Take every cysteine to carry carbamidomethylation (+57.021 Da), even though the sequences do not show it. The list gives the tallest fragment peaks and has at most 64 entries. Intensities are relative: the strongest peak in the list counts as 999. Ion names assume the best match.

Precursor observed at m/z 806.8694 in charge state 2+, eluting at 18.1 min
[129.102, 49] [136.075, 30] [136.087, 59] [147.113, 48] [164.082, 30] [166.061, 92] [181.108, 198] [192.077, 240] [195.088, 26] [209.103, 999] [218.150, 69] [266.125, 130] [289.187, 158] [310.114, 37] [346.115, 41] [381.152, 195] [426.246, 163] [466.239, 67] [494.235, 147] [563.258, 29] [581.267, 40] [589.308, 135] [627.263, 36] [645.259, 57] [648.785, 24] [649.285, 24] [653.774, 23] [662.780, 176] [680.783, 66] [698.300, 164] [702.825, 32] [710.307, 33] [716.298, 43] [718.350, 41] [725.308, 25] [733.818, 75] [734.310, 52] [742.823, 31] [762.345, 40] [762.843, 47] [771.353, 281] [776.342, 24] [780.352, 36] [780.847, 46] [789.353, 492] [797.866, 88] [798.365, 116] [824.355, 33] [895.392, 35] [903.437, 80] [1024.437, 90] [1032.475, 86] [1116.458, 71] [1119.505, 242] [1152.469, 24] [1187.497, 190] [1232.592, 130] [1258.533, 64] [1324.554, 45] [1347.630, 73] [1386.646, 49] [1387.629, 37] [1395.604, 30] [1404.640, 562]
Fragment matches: b2 209.103, y13 1404.640, y14++ 771.353, y10 1119.505, a2 181.108, b4 381.152, b11 1187.497, b12++ 662.780, b13++ 698.300, y4 426.246, y3 289.187, b5 494.235, y5 589.308, y11 1232.592, b3 266.125, prec-NH3++ 798.365, b10 1024.437, prec-H2O++ 797.866, y9 1032.475, y8 903.437, b14++ 733.818, y2 218.150, a5 466.239, y1-H2O 129.102, y1 147.113, y14-NH3++ 762.843, b12 1324.554, y6 718.350, b6 581.267, y14-H2O++ 762.345, int(HGD) 310.114, b9 895.392, b8 824.355, b7 710.307, y13++ 702.825, b13 1395.604, Imm-Y 136.075, b6-H2O 563.258, int(HG) 195.088, b14-NH3++ 725.308, b12-H2O++ 653.774
Candidates:
- AHGDLSENAEYHAAK, very high, 99%
Molecular formula: C68H101N21O25; Matched intensity: 75%; Bond coverage: 14 of 14; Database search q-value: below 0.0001; Measured neutral mass: 1611.724 Da; Order not shown by the fragments: none

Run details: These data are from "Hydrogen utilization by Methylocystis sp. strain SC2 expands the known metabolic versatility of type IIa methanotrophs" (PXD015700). Source species: Methylocystis hydrogenophila. Sample details: strain: SC2; material: cells. Digest: trypsin. The experiment used Q Exactive as its mass spectrometer.